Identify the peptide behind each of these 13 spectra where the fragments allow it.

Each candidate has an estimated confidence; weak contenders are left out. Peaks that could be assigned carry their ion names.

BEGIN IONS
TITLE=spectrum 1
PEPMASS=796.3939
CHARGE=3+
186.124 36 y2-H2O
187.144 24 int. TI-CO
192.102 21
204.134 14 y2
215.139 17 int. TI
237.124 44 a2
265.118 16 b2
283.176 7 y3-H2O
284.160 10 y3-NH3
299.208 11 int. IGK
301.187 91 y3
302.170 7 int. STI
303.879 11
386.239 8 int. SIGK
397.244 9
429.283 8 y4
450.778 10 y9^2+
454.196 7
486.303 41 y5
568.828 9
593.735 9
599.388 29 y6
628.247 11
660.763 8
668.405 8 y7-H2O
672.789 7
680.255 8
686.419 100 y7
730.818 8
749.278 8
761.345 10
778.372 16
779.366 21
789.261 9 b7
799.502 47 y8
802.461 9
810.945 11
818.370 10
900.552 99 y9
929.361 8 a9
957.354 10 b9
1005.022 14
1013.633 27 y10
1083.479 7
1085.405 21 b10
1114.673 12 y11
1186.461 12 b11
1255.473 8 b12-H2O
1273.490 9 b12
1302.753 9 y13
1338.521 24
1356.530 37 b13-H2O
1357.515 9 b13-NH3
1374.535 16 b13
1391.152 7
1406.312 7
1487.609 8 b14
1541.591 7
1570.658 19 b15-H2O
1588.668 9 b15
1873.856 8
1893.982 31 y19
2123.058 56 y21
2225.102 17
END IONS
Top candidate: YTDNGESPAQTSTITISIGKPGK + a sodium ion in place of a proton (+21.982 Da) (site open)
Probability correct: 0.90
Taxon: Nitrososphaera viennensis

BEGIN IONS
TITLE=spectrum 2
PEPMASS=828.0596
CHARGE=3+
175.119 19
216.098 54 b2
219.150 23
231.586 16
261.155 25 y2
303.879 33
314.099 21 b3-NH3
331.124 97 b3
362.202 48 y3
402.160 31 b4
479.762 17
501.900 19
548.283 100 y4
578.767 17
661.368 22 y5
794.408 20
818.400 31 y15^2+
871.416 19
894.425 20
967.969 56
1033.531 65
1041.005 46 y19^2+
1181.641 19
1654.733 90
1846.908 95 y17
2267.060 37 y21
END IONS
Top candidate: TNDAFSPNPAQANVGDTVIWTNK with a sodium ion in place of a proton (+21.982 Da) (unlocalised)
Probability correct: 0.40

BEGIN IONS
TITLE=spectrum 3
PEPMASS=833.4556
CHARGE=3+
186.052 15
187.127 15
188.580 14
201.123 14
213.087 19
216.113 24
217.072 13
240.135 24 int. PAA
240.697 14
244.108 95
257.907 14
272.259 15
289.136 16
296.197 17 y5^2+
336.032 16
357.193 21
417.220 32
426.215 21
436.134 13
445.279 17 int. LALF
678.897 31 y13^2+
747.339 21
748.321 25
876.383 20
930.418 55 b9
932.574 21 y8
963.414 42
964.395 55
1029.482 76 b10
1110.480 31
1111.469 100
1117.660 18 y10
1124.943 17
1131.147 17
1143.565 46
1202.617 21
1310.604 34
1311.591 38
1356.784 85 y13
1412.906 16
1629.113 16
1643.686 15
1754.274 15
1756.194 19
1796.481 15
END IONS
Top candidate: TKEN[+0.9840]GGNVEVIPAANADILALFLK
Probability correct: 0.30
Next best: TKENGGN[+0.9840]VEVIPAANADILALFLK (confidence 0.05)

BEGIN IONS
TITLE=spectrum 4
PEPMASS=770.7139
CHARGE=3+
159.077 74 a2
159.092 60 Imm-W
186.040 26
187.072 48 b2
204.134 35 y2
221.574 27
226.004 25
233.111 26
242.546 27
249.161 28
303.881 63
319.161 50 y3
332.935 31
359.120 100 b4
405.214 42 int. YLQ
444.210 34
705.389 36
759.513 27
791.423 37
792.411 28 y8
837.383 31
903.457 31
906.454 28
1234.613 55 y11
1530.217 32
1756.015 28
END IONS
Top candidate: DADGITVYLQWQQSTLTAN[+0.9840]GK
Probability correct: 0.90
Precursor mass error: +1.0 ppm; Taxon: Nitrososphaera viennensis; Order not shown by the fragments: D1-A2, D3-G4, I5-Q10, W11-Q13, S14-A18, G20-K21

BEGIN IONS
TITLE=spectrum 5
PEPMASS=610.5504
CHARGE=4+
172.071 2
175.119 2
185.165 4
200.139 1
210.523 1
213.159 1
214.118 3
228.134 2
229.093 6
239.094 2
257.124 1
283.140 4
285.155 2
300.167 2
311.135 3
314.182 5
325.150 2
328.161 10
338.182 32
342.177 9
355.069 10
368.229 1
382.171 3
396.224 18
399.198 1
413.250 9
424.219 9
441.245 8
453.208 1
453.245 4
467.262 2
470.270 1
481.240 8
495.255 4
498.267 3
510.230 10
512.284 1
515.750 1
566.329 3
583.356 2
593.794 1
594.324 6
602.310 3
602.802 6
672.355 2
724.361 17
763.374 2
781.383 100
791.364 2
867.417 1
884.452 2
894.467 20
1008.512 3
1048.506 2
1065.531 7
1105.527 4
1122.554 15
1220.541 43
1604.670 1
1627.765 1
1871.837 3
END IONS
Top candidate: no confident match

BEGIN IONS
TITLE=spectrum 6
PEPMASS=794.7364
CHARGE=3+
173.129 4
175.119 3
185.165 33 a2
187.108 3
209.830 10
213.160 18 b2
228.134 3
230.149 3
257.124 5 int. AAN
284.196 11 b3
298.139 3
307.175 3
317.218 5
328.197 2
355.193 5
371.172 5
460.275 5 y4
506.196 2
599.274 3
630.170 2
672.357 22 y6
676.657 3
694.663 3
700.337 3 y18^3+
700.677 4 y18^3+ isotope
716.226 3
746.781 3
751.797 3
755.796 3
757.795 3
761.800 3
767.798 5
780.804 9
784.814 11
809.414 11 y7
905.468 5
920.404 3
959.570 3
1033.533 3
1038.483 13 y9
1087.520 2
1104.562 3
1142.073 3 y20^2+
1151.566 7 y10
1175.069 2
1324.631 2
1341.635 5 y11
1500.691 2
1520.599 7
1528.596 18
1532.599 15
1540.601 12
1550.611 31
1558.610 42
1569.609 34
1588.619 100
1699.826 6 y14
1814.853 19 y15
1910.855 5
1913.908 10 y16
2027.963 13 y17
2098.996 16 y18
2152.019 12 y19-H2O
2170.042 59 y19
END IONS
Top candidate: VIAANVDETKW[+3.9949]INDHPDEALK
Probability correct: 0.90
Precursor mass error: +0.4 ppm; Taxon: Nitrososphaera viennensis; Order not shown by the fragments: E8-K10, N13-D14, P16-D17, E18-K21

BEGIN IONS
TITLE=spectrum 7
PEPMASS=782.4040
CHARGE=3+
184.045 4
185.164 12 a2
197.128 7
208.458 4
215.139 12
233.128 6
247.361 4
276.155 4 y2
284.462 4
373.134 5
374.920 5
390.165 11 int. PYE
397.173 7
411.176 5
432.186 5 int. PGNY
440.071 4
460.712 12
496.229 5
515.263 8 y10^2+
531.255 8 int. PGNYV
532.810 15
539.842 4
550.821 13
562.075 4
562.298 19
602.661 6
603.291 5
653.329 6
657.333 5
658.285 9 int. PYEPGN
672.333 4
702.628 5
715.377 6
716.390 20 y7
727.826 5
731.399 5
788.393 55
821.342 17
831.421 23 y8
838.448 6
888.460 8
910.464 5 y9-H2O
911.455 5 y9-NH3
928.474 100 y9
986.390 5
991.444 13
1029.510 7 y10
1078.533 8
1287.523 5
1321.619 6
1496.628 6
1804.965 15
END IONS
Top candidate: LVPYEPGNYVALTPN[+0.9840]GIGNVEK
Probability correct: 0.60

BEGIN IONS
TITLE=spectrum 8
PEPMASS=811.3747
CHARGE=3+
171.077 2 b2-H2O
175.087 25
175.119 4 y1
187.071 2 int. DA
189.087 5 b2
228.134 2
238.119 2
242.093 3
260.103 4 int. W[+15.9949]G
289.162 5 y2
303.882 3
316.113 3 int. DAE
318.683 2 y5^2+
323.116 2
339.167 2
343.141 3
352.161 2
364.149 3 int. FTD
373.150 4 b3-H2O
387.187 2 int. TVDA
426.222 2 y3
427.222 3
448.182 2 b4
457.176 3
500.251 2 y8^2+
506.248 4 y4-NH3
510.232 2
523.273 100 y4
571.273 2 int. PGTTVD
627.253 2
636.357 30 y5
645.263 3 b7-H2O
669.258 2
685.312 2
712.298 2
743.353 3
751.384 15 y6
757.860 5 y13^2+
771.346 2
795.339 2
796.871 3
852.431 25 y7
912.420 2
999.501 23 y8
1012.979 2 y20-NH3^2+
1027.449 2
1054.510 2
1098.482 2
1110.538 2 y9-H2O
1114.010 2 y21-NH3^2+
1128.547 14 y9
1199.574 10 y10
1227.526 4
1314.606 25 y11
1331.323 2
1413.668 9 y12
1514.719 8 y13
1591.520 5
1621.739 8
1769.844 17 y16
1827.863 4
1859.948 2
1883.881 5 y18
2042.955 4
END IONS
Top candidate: STW[+15.9949]GTGGPGTTVDAEFTDIPHNR
Probability correct: 0.75

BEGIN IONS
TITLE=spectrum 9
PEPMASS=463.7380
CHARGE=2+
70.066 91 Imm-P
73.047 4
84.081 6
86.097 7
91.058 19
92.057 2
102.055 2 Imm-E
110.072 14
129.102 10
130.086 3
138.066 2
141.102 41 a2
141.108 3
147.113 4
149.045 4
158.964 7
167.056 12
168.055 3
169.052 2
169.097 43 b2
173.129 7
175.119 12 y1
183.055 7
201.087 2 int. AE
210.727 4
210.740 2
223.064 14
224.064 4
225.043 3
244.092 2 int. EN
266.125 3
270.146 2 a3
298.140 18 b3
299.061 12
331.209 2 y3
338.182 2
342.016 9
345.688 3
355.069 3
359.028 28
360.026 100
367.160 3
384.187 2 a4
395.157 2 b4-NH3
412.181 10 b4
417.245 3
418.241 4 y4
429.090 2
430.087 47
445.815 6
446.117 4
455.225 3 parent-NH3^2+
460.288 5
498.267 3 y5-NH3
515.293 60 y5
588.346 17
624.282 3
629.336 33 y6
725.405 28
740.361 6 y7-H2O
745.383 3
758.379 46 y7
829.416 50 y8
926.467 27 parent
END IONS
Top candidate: PAENPSGVR
Probability correct: 0.99
Precursor mass error: -0.3 ppm; Taxon: Nitrososphaera viennensis; Order not shown by the fragments: G7-V8

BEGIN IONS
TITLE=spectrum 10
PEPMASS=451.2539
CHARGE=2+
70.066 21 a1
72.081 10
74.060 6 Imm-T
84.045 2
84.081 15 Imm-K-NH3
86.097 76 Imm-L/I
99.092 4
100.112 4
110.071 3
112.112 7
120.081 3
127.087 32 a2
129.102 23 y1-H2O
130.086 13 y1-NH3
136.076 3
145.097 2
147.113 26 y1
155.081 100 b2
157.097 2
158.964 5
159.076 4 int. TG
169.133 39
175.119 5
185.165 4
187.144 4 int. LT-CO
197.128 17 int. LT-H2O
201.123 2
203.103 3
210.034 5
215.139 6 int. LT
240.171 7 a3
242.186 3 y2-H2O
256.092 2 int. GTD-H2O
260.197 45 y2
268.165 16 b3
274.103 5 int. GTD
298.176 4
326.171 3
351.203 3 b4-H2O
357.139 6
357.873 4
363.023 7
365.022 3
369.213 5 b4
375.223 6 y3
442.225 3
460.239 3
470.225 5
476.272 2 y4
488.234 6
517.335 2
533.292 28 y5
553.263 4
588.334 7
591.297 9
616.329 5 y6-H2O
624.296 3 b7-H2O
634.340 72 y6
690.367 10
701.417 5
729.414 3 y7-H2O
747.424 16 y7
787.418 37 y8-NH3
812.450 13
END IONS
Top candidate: [+26.0157]-AGLTGTDLK
Probability correct: 0.85
Precursor mass error: +1.8 ppm; Taxon: Nitrososphaera viennensis; Order not shown by the fragments: A1-G2

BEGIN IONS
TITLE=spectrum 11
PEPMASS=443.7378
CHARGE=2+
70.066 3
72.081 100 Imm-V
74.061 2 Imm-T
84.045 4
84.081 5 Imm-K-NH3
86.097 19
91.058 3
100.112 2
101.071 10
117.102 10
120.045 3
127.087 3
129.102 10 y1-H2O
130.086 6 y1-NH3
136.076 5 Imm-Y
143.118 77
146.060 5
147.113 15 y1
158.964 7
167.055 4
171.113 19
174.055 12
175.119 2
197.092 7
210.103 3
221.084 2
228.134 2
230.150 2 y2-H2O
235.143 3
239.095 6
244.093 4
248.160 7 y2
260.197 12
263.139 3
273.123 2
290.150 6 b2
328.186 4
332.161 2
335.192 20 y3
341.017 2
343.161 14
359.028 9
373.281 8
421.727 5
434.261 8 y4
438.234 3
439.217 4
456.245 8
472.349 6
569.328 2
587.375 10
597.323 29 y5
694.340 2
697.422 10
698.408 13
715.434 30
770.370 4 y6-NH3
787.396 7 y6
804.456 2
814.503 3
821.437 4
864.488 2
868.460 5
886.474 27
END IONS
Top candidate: VW[+3.9949]YVSTK
Probability correct: 0.90
Precursor mass error: +1.6 ppm; Taxon: Nitrososphaera viennensis; Order not shown by the fragments: none

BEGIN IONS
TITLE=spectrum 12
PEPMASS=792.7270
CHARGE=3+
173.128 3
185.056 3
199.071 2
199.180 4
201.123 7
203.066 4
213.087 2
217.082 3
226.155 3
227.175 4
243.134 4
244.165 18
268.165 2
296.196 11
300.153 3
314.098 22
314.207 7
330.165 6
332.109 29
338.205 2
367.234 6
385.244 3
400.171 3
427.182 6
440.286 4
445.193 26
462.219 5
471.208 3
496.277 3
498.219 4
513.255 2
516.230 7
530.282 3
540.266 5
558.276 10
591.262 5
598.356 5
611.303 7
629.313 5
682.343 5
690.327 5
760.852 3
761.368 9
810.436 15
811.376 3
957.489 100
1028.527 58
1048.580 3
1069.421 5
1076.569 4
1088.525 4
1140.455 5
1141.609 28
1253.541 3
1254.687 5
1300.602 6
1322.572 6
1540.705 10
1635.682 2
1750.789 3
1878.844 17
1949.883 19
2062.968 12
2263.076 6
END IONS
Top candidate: no peptide assigned

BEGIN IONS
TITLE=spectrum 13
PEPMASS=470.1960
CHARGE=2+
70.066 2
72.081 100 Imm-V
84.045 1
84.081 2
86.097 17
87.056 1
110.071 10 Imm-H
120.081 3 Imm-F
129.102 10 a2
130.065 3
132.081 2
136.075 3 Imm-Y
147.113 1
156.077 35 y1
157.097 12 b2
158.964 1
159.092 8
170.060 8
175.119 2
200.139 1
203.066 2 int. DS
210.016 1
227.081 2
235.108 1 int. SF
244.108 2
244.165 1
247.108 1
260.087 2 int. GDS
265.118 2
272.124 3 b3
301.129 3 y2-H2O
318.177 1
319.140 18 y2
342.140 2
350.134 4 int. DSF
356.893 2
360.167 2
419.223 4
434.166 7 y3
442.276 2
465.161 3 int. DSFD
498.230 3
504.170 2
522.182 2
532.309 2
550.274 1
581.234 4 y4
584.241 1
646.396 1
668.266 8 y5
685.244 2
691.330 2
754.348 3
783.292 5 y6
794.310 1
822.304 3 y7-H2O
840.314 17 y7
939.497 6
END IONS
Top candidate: VGDSFDYH
Probability correct: 0.99
Precursor mass error: +0.5 ppm; Taxon: Nitrososphaera viennensis; Order not shown by the fragments: none

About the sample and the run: The analysed material came from Nitrososphaera viennensis EN76. Membrane fractions were isolated by ultracentrifugation, solubilised with DDM and separated by 3-12% BN-PAGE or 15% SDS-Tricine-PAGE. Gel bands were reduced, alkylated and digested with trypsin, chymotrypsin or GluC, then desalted on C18 StageTips. Analysis by nanoLC-MS/MS on a Q Exactive HF-X with HCD. The protease here was trypsin. These are deconvoluted peaks, so an ion of higher charge, the precursor included, can appear at its 1+ m/z.